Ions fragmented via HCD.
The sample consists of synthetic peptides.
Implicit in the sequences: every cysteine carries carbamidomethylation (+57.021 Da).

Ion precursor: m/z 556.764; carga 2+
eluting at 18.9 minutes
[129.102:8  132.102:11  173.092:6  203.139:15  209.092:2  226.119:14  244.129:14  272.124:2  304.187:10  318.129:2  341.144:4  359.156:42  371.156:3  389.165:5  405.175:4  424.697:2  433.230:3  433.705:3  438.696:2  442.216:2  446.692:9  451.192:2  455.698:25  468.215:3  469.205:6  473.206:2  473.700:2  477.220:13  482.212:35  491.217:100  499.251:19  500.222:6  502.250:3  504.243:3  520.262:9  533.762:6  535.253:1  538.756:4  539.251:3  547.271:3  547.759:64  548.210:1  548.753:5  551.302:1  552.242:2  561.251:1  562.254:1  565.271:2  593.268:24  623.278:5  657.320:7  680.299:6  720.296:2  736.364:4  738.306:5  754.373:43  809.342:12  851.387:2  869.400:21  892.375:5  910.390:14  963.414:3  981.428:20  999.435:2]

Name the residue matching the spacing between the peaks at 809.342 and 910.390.
The gap equals 101.048 and corresponds to threonine (T), which has a residue mass of 101.048.

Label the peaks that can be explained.
491.22 [b9^2] | 547.76 [p-18^2] | 754.37 [y7] | 359.16 [b3] | 482.21 [b9-18^2] | 455.70 [b8^2] | 593.27 [b5] | 869.40 [y8] | 981.43 [b9] | 499.25 [y9^2] | 203.14 [y2] | 226.12 [b2-18] | 244.13 [b2] | 910.39 [b8] | 809.34 [b7] | 132.10 [y1] | 304.19 [y3] | 446.69 [b8-18^2] | 520.26 [y5] | 657.32 [y6] | 680.30 [b6] | 173.09 [internal-TA] | 623.28 [internal-PHSETA] | 389.17 [internal-SETA] | 892.38 [b8-18] | 405.18 [b7^2] | 736.36 [y7-18] | 341.14 [b3-18] | 433.23 [y4] | 963.41 [b9-18] | 502.25 [y5-18] | 318.13 [internal-SET] | 565.27 [a5] | 851.39 [y8-18] | 451.19 [internal-PHSE] | 552.24 [internal-PHSET]

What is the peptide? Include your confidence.
DKDPHSETAL (confidence 99%)

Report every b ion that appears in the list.
b2, b3, b5, b6, b7, b8 and b9.

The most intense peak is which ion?
The peak at m/z 491.217 is b9^2: the first 9 residues (DKDPHSETA), charge 2+.